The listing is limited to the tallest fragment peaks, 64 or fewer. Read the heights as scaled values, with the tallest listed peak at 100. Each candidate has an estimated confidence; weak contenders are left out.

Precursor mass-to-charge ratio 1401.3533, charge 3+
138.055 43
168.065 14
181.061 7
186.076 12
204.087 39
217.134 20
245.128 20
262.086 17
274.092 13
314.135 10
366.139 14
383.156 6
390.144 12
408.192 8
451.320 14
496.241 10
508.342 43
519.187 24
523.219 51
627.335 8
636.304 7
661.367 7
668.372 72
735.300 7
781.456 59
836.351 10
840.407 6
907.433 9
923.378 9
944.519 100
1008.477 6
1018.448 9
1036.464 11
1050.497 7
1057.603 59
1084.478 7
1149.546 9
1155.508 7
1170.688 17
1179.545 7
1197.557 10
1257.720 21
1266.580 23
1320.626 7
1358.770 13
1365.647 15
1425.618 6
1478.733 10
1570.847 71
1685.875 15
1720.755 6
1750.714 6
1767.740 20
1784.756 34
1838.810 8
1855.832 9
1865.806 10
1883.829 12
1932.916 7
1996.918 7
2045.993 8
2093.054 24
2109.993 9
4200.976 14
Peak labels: 451.320 (y(1)) | 508.342 (y(2)) | 668.372 (y(3)) | 781.456 (y(4)) | 944.519 (y(5)) | 1057.603 (y(6)) | 1170.688 (y(7)) | 1257.720 (y(8)) | 1358.770 (y(9)) | 1570.847 (y(11)) | 1685.875 (y(12)) | 2093.054 (y(15)) | 262.086 (b(2)) | 390.144 (b(3)) | 519.187 (b(4)) | 1050.497 (b(9)) | 1179.545 (b(10)) | 1425.618 (b(12)) | 1784.756 (b(16)) | 1883.829 (b(17)) | 1996.918 (b(18)) | 2109.993 (b(19)) | 1720.755 (b(16)-CH4SO) | 1767.740 (b(16)-NH3) | 1865.806 (b(17)-H2O) | 1932.916 (b(18)-CH4SO) | 2045.993 (b(19)-CH4SO) | 1855.832 (a(17)) | 217.134 (PF-CO internal) | 245.128 (PF internal) | 314.135 (PDT internal) | 408.192 (PFY internal) | 523.219 (PFYD internal) | 627.335 (PDTSII internal) | 661.367 (PIALHE internal) | 735.300 (PFYDPD internal)
Matches:
1. NM(+15.99)QEPIALHEMDTSNGVLLPFYDPDTSIIYLC(+57.02)GK(+304.21) (0.99)
Modified residues: oxidation on M2, carbamidomethylation on C32 and a TMTpro tag on K34
Bonds covered: 21 of 33
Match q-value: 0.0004
Protein: Coronin (Coro1c, A6J220)
Species: Rattus norvegicus
Measured neutral mass: 4201.038 Da
Order not shown by the fragments: N1-M2, P5-H9, M11-D12, T13-G16, P20-Y22, P24-D25

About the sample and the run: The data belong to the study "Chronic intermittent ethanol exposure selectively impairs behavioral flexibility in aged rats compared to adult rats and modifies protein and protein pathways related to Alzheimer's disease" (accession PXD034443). Sample source (organism): Rattus norvegicus. Recorded for this sample: material: hippocampus; time: young adult (8 weeks old at start); tmt mix: ethanol gavage and water gavage rats; fraction: 23. Enzyme used for proteolysis: trypsin. Instrument for these spectra: Q Exactive HF.